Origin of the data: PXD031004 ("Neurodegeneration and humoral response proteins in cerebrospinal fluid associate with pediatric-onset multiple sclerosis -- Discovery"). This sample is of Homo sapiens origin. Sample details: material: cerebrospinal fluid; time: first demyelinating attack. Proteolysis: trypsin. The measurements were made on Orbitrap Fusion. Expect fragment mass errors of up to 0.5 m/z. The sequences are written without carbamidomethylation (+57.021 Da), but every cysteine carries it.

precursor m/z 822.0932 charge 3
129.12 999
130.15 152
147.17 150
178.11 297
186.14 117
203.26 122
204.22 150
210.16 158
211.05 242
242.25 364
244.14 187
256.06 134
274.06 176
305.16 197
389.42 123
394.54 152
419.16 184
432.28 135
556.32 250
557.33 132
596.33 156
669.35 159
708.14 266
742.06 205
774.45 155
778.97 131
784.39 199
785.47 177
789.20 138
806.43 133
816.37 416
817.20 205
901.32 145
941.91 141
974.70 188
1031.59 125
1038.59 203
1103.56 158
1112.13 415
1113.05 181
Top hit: LKFQGWDKTSLENTFIHNTGK
Confidence: near certain, 99%
PTMs: none
Matched intensity: 58%
Backbone bonds with an ion: 13 of 20
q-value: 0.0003
From protein: Receptor-type tyrosine-protein phosphatase zeta (PTPRZ1, P23471)
Organism: Homo sapiens
Neutral mass: 2463.258 Da
Annotation: 129.12 y1-H2O+, 816.37 y7+, 1112.13 y19++, 242.25 b2+, 556.32 y5+ or b5-H2O+, 817.20 y7+ isotope, 1038.59 y18++, 784.39 y20+++, 305.16 y3+, 974.70 y17++, 419.16 y4+, 669.35 y6+, 210.16 y4++, 596.33 b10++, 774.45 b13++, 204.22 y2+, 147.17 y1+, 1031.59 y9+, 186.14 y2-H2O+